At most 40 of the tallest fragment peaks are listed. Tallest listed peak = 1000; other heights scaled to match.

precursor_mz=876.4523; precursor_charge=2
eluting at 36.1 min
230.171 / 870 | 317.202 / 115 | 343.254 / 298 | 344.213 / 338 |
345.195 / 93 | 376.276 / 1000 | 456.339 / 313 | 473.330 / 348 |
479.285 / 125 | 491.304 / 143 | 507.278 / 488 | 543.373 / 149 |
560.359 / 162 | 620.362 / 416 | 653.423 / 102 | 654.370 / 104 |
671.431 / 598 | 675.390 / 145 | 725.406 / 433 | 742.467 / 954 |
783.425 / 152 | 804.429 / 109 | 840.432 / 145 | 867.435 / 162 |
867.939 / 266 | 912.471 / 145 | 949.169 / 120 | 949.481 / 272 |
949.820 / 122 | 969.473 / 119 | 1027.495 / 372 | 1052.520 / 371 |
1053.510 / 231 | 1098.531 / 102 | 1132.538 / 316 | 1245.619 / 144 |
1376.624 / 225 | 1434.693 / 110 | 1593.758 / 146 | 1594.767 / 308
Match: (+229.16)-NYIYEDAYDK(+229.16)
P(correct): 0.99
Modified residues: a TMT 6/10/11-plex tag on the N-terminus and a TMT 6/10/11-plex tag on K10
Bond coverage: 9 of 9
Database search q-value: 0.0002
Order not fixed by the main ion series: none
Ions assigned:
tag ion 230.171
b1 344.213
y1 376.276
a2 479.285
y2 491.304
b2 507.278
b3 620.362
y3 654.370
y4 725.406
b4 783.425
y5 840.432
p-NH3++ 867.939
b5 912.471
y6 969.473
b6 1027.495
b7 1098.531
y7 1132.538
y8 1245.619
b9 1376.624

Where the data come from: Source organism: Rattus norvegicus. Conditions of this sample: material: adenohypophysis; multiplexed conditions: negative control and GnRH (gonadorelin) treated. Cleavage enzyme: trypsin. For these measurements the instrument was Q Exactive HF and fragmentation was done by HCD.